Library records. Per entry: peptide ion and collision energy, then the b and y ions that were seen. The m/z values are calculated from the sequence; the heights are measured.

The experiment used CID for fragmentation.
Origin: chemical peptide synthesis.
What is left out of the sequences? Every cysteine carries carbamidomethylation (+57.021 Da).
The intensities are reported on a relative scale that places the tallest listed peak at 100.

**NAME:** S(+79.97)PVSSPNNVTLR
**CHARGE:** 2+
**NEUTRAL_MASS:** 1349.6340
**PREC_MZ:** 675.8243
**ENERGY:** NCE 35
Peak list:
265.058 ... 4 b2
288.203 ... 5 y2
358.706 ... 9 y6^2+
364.127 ... 39 b3
389.251 ... 26 y3
407.233 ... 4 y7^2+
451.159 ... 16 b4
488.319 ... 12 y4
494.265 ... 3 y9^2+
538.191 ... 2 b5
543.799 ... 18 y10^2+
592.325 ... 7 y11^2+
602.362 ... 5 y5
635.244 ... 3 b6
716.405 ... 2 y6
813.458 ... 47 y7
863.329 ... 2 b8
900.490 ... 50 y8
962.398 ... 9 b9
987.522 ... 100 y9
1086.590 ... 1 y10
1176.530 ... 2 b11

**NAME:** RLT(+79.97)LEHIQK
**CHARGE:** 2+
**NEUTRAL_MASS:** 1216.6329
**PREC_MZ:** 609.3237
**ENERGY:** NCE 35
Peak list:
270.192 ... 20 b2
275.171 ... 14 y2
347.170 ... 1 b5^2+
384.224 ... 2 y6^2+
388.255 ... 17 y3
415.700 ... 12 b6^2+
451.206 ... 7 b3
472.242 ... 18 b7^2+
474.731 ... 32 y7^2+
525.314 ... 42 y4
531.273 ... 23 y8^2+
536.271 ... 100 b8^2+
564.291 ... 20 b4
654.357 ... 17 y5
693.333 ... 36 b5
767.441 ... 54 y6
830.392 ... 22 b6
943.476 ... 32 b7
948.455 ... 9 y7
1071.535 ... 15 b8

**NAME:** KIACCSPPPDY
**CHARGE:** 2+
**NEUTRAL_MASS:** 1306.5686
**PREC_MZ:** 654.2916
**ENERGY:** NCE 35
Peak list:
242.186 ... 2 b2
313.223 ... 16 b3
360.662 ... 2 b6^2+
394.161 ... 27 y3
409.188 ... 1 b7^2+
457.715 ... 9 b8^2+
473.254 ... 14 b4
491.214 ... 51 y4
506.241 ... 10 b9^2+
563.755 ... 45 b10^2+
588.266 ... 100 y5
633.285 ... 25 b5
675.298 ... 23 y6
720.317 ... 77 b6
817.370 ... 32 b7
835.329 ... 10 y7
914.422 ... 23 b8
995.360 ... 18 y8
1066.397 ... 8 y9
1126.502 ... 6 b10

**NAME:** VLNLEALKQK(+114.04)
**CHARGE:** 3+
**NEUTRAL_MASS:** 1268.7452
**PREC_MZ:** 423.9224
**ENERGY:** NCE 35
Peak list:
213.160 ... 22 b2
259.158 ... 3 y3^2+
261.156 ... 5 y1
315.700 ... 3 y4^2+
327.203 ... 4 b3
351.219 ... 6 y5^2+
389.214 ... 5 y2
415.740 ... 5 y6^2+
440.287 ... 2 b4
441.276 ... 7 b8^2+
472.282 ... 18 y7^2+
505.306 ... 2 b9^2+
517.309 ... 13 y3
529.304 ... 100 y8^2+
569.329 ... 4 b5
585.846 ... 21 y9^2+
630.393 ... 6 y4
640.366 ... 4 b6
701.430 ... 9 y5
753.451 ... 1 b7
830.473 ... 6 y6

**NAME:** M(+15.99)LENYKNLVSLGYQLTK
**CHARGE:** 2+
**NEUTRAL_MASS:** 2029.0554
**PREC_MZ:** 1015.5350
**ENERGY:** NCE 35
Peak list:
361.245 ... 6 y3
390.169 ... 4 b3
455.256 ... 2 y8^2+
489.303 ... 7 y4
504.212 ... 4 b4
511.752 ... 2 b8^2+
604.803 ... 1 b10^2+
618.353 ... 1 y11^2+
652.366 ... 11 y5
667.276 ... 21 b5
682.401 ... 2 y12^2+
689.855 ... 3 b12^2+
709.388 ... 49 y6
763.932 ... 2 y13^2+
771.387 ... 2 b13^2+
795.371 ... 5 b6
820.954 ... 7 y14^2+
822.472 ... 23 y7
835.416 ... 4 b14^2+
885.475 ... 19 y15^2+
891.958 ... 13 b15^2+
909.413 ... 100 b7
942.482 ... 16 b16^2+
1008.572 ... 21 y9
1022.498 ... 5 b8
1121.656 ... 61 y10
1208.598 ... 5 b10
1235.699 ... 43 y11
1321.682 ... 15 b11
1363.794 ... 26 y12
1378.703 ... 4 b12
1526.858 ... 10 y13
1541.767 ... 7 b13
1640.901 ... 8 y14
1669.825 ... 5 b14
1769.943 ... 3 y15
1782.909 ... 4 b15

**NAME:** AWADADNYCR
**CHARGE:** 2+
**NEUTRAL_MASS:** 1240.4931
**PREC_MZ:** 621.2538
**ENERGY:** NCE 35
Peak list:
258.124 ... 44 b2
329.161 ... 13 b3
335.150 ... 13 y2
399.664 ... 2 y6^2+
444.188 ... 11 b4
492.696 ... 5 y8^2+
498.213 ... 14 y3
515.225 ... 13 b5
585.735 ... 16 y9^2+
612.256 ... 42 y4
630.252 ... 4 b6
727.283 ... 37 y5
744.295 ... 5 b7
798.320 ... 25 y6
907.358 ... 5 b8
913.347 ... 49 y7
984.384 ... 100 y8
1067.389 ... 6 b9

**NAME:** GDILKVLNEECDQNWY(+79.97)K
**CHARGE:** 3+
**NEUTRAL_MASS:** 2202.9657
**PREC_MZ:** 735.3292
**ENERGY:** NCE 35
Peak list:
286.140 ... 23 b3
345.636 ... 2 y4^2+
370.239 ... 3 b7^2+
390.142 ... 100 y2
399.224 ... 26 b4
409.665 ... 14 y5^2+
427.261 ... 3 b8^2+
467.179 ... 17 y6^2+
491.782 ... 9 b9^2+
527.319 ... 18 b5
547.194 ... 73 y7^2+
556.303 ... 32 b10^2+
576.222 ... 93 y3
611.715 ... 39 y8^2+
626.387 ... 46 b6
636.319 ... 31 b11^2+
676.237 ... 71 y9^2+
690.265 ... 98 y4
693.832 ... 27 b12^2+
739.471 ... 38 b7
757.861 ... 18 b13^2+
789.800 ... 29 y11^2+
814.883 ... 43 b14^2+
818.323 ... 25 y5
839.334 ... 43 y12^2+
853.514 ... 55 b8
903.382 ... 82 y13^2+
907.923 ... 84 b15^2+
933.350 ... 71 y6
959.924 ... 92 y14^2+
982.557 ... 40 b9
1016.466 ... 29 y15^2+
1029.437 ... 34 b16^2+
1093.381 ... 54 y7
1111.599 ... 43 b10
1222.423 ... 17 y8
1271.630 ... 11 b11
1351.466 ... 3 y9
1386.657 ... 9 b12

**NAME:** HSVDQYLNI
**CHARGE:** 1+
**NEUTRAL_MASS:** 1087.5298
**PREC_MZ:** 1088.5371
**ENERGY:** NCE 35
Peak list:
324.167 ... 2 b3
439.194 ... 18 b4
522.292 ... 3 y4
567.252 ... 23 b5
650.351 ... 6 y5
730.315 ... 59 b6
765.378 ... 2 y6
843.400 ... 99 b7
864.446 ... 3 y7
951.478 ... 3 y8
957.442 ... 100 b8

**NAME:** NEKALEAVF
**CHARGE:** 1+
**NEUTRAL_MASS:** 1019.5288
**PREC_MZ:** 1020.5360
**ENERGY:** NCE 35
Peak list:
372.188 ... 2 b3
443.225 ... 5 b4
556.309 ... 7 b5
685.352 ... 16 b6
756.389 ... 22 b7
777.451 ... 7 y7
855.457 ... 100 b8

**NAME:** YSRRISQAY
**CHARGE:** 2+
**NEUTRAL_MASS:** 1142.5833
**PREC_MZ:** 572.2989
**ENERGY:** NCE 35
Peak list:
182.081 ... 10 y1
251.103 ... 1 b2
253.118 ... 6 y2
282.156 ... 3 b4^2+
369.201 ... 4 y6^2+
382.214 ... 6 b6^2+
407.204 ... 2 b3
446.243 ... 13 b7^2+
447.251 ... 3 y7^2+
468.209 ... 23 y4
481.762 ... 35 b8^2+
490.767 ... 82 y8^2+
563.305 ... 100 b4
676.389 ... 2 b5
737.394 ... 5 y6
962.517 ... 6 b8